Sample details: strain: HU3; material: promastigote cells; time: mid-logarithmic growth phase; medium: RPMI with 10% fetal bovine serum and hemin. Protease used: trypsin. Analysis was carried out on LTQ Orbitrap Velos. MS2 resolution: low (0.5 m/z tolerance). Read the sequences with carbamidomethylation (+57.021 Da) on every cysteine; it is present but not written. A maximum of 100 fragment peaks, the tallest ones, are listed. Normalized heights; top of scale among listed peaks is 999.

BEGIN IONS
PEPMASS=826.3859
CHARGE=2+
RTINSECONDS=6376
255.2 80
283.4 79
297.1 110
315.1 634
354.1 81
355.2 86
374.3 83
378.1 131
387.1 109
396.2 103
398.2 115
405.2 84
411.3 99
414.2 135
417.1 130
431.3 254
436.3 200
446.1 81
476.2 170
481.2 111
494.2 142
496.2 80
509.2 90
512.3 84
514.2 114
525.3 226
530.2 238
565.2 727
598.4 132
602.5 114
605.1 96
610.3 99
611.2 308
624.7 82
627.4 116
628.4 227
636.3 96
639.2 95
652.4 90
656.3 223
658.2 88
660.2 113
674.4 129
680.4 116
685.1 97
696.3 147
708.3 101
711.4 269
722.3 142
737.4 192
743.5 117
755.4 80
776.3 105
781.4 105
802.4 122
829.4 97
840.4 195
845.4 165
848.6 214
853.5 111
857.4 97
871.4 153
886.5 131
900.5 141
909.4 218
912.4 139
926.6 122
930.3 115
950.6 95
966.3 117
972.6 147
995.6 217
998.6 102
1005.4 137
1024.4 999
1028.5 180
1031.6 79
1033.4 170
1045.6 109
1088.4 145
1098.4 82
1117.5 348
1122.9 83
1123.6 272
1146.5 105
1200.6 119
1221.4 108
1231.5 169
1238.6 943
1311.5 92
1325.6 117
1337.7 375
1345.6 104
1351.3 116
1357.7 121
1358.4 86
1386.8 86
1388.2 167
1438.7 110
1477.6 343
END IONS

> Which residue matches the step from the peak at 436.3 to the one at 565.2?
The residue matching the gap of 128.9 is glutamate (E), residue mass 129.0.

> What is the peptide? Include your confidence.
NSIVDVDQTDEFNR
Match confidence: very strong, 99%

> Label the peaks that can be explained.
297.1 b3-H2O | 315.1 b3 | 396.2 b4-H2O | 414.2 b4 | 436.3 y3 | 512.3 b5-NH3 | 565.2 y4 | 610.3 b6-H2O | 628.4 b6 | 680.4 y5 | 781.4 y6 | 871.4 b8 | 909.4 y7 | 1024.4 y8 | 1123.6 y9 | 1238.6 y10 | 1337.7 y11 | 1345.6 b12-H2O | 1477.6 b13

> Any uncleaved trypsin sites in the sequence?
Zero.